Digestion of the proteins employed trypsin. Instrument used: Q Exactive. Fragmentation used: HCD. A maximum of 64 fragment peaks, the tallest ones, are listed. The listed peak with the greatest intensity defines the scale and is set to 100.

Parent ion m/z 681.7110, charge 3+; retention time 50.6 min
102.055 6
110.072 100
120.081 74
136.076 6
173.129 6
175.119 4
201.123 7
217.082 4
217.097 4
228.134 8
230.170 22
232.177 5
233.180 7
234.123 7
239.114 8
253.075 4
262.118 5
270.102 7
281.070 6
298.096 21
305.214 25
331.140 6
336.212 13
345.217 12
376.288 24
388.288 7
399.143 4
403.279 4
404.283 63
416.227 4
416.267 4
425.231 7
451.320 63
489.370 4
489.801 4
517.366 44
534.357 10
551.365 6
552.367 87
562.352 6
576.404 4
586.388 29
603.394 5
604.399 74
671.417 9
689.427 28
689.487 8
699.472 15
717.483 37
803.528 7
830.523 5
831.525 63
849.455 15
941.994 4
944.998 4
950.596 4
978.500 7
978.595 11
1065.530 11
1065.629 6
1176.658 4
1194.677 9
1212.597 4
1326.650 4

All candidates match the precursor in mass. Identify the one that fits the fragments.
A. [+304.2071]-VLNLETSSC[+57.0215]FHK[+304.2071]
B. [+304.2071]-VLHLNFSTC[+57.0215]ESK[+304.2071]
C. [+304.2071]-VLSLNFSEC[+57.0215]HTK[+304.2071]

Best fit: C

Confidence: 99%
Peak labels:
* 451.32 = y1
* 552.37 = y2
* 689.43 = y3
* 345.22 = y3^2
* 849.46 = y4
* 425.23 = y4^2
* 978.50 = y5
* 1065.53 = y6
* 1212.60 = y7
* 1326.65 = y8
* 404.28 = b1
* 517.37 = b2
* 604.40 = b3
* 717.48 = b4
* 831.53 = b5
* 978.60 = b6
* 1065.63 = b7
* 1194.68 = b8
* 534.36 = y2-18
* 671.42 = y3-18
* 336.21 = y3-18^2
* 416.23 = y4-18^2
* 586.39 = b3-18
* 699.47 = b4-18
* 1176.66 = b8-18
* 376.29 = a1
* 489.37 = a2
* 576.40 = a3
* 689.49 = a4
* 803.53 = a5
* 950.60 = a6
* 173.13 = internal LS-28
* 201.12 = internal LS
* 217.08 = internal SE
* 228.13 = internal LN
* 234.12 = internal NF-28
* 239.11 = internal HT
* 262.12 = internal NF
* 270.10 = internal C[+57.0215]H-28
* 298.10 = internal C[+57.0215]H
* 399.14 = internal C[+57.0215]HT
* 102.06 = immonium E
* 110.07 = immonium H
* 120.08 = immonium F
* 305.21 = whole tag